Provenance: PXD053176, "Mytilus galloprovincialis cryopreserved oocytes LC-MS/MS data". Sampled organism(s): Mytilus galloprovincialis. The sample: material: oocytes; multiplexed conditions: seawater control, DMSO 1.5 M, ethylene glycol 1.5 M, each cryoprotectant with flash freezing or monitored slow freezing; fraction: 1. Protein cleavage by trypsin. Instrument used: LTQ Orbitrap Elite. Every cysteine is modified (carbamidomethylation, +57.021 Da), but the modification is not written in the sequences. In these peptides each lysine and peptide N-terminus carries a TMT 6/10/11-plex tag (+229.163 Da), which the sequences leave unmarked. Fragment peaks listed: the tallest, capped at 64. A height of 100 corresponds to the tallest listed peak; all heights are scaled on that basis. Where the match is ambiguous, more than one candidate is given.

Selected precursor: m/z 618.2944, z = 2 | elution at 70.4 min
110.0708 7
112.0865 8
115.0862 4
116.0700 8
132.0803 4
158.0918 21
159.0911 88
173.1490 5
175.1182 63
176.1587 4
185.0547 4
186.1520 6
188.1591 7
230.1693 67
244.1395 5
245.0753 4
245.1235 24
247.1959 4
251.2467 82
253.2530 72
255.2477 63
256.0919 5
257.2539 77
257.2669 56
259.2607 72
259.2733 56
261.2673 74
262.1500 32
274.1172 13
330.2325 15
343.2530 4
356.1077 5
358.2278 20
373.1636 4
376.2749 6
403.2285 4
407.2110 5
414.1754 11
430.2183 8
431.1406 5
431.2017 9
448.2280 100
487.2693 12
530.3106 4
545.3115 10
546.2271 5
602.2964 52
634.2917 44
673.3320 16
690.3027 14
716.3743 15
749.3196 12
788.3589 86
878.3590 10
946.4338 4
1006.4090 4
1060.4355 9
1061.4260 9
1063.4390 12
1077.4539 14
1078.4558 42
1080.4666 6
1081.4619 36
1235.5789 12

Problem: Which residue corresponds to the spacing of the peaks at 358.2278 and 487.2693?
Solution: Observed 129.0415, residue mass 129.0426, matched to glutamate (E).

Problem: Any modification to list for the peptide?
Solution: None to report.

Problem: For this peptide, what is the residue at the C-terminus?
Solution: Arginine, symbol R.

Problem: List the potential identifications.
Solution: QEDADWSR
Confidence: 99%
Next best: none

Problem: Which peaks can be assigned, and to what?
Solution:
- imm. R-NH3, 112.0865
- y(1)-NH3, 158.0918
- imm. W, 159.0911
- y(1), 175.1182
- tag ion, 230.1693
- y(2)-H2O, 244.1395
- y(2)-NH3, 245.1235
- y(2), 262.1500
- a(1), 330.2325
- b(1), 358.2278
- y(3)-H2O, 430.2183
- internal EDAD, 431.1406
- y(3)-NH3, 431.2017
- y(3), 448.2280
- b(2), 487.2693
- y(4)-NH3, 546.2271
- b(3), 602.2964
- y(5), 634.2917
- b(4), 673.3320
- y(6), 749.3196
- b(5), 788.3589
- y(7), 878.3590
- precursor, 1235.5789

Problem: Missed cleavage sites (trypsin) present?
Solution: No.

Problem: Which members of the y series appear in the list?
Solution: y1, y2, y3, y5, y6 and y7.

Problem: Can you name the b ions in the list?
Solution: b1, b2, b3, b4 and b5.

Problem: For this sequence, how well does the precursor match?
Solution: Theoretical m/z 618.2963; mass error -3.1 ppm.